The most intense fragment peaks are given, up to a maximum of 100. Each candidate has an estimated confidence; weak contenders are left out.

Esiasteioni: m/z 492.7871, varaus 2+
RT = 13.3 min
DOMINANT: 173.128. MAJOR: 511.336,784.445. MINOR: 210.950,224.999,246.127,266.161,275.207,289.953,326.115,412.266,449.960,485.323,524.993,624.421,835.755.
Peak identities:
275.207	y2 +KK
412.266	y3 +H
511.336	y4 +V
624.421	y5 +I
784.445	y6 +C[Carbamidomethyl]
173.128	a2
266.161	HK internal
Putative IDs:
1. SLC[Carbamidomethyl]IVHKK	very strong
Modifications: carbamidomethylation on C3
Calculated monoisotopic mass: 983.5586 Da
Matched intensity: 72%
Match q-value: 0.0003
Precursor neutral mass: 983.560 Da
Order not shown by the fragments: S1-L2

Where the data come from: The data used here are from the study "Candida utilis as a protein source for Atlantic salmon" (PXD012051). In terms of species, the sample is from Salmo salar. Digestion: trypsin. These spectra were measured on Q Exactive.